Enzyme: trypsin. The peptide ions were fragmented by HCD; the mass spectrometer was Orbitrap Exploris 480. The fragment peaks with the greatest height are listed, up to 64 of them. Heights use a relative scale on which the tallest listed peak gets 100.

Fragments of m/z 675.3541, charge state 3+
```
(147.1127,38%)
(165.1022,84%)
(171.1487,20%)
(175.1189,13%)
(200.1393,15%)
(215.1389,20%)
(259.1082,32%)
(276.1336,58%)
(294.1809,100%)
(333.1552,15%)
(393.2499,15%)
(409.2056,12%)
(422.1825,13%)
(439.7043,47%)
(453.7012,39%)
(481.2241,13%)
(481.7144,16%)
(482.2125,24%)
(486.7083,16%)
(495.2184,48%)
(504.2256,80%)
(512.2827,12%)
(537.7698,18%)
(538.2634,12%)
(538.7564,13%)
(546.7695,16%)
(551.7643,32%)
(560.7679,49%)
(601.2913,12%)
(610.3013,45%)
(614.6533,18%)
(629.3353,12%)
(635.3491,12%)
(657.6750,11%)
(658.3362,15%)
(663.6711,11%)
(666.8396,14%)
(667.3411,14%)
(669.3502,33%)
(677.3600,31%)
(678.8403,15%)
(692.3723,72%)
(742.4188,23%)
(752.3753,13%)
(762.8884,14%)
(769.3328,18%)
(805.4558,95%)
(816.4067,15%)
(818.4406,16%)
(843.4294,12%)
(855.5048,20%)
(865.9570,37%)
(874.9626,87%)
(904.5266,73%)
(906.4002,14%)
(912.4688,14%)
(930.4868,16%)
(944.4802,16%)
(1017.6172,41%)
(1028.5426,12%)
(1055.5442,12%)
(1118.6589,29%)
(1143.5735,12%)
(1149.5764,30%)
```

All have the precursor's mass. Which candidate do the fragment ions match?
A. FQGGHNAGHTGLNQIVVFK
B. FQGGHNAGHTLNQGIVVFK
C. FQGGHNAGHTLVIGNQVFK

FQGGHNAGHTLVIGNQVFK (C). The b and y ion matches total 13 for A, 15 for B and 21 for C.

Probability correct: 99%
Peak annotations: 147.1127 (y1), 294.1809 (y2), 393.2499 (y3), 635.3491 (y5), 692.3723 (y6), 805.4558 (y7), 904.5266 (y8), 1017.6172 (y9), 1118.6589 (y10), 874.9626 (y17(2+)), 276.1336 (b2), 333.1552 (b3), 769.3328 (b8), 906.4002 (b9), 453.7012 (b9(2+)), 504.2256 (b10(2+)), 560.7679 (b11(2+)), 610.3013 (b12(2+)), 666.8396 (b13(2+)), 752.3753 (b15(2+)), 816.4067 (b16(2+)), 865.9570 (y17-H2O(2+)), 259.1082 (b2-NH3), 495.2184 (b10-H2O(2+)), 551.7643 (b11-H2O(2+)), 601.2913 (b12-H2O(2+)), 658.3362 (b13-NH3(2+)), 669.3502 (p-H2O(3+)), 215.1389 (TL internal), 667.3411 (b13(2+) iso1)